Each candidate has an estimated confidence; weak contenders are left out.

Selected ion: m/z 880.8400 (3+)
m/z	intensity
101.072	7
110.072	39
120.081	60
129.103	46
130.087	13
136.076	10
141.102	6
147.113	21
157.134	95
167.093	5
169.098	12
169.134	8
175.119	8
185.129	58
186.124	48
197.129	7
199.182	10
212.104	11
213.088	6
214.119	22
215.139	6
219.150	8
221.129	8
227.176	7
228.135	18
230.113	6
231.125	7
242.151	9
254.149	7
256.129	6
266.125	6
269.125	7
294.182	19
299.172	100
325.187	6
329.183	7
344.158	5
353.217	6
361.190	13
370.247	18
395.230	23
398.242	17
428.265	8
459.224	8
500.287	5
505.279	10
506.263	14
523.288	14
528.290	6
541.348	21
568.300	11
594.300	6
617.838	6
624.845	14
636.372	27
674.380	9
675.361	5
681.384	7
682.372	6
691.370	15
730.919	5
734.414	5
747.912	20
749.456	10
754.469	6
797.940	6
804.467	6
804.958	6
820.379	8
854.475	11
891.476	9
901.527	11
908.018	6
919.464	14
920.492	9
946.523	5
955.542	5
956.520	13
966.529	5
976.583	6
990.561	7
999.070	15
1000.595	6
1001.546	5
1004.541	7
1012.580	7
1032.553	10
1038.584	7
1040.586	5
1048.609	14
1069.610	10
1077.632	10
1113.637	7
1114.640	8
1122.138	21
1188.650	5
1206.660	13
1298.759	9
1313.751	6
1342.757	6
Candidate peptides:
1) AINVFVSANRLIHQTNLILQTFK (99%)
Modifications: none
Chemical formula: C121H198N34O32
Theoretical neutral mass: 2639.4911 Da
Precursor error: +2.7 ppm
Matched intensity: 64%
Bond coverage: 14 of 22
Observed mass: 2639.498 Da
Order taken from the database: A1-I2, S7-I12, H13-Q14, N16-L17
Peak labels:
147.113  y1
294.182  y2
395.230  y3
523.288  y4
636.372  y5
749.456  y6
976.583  y8
1077.632  y9
1342.757  y11
999.070  y17++
1048.609  y18++
1122.138  y19++
185.129  b2
299.172  b3
398.242  b4
1298.759  b12
946.523  b17++
129.103  y1-H2O
130.087  y1-NH3
505.279  y4-H2O
506.263  y4-NH3
990.561  y17-NH3++
1114.640  b20-H2O++
157.134  a2
370.247  a4
186.124  internal NV-CO
199.182  internal LI-CO
212.104  internal QT-H2O
214.119  internal NV
227.176  internal LI
228.135  internal IN
230.113  internal QT
242.151  internal LQ
266.125  internal HQ
329.183  internal TNL
344.158  internal QTN
361.190  internal NVF
101.072  imm(Q)
110.072  imm(H)
120.081  imm(F)

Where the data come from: This one is from Homo sapiens. Conditions of this sample: material: peripheral blood mononuclear cells; treatment: inflammatory stimulation; extract: cytoplasmic protein fraction; method: Q Exactive, shotgun LC-MS/MS. Digest: trypsin. Fragmentation type: HCD.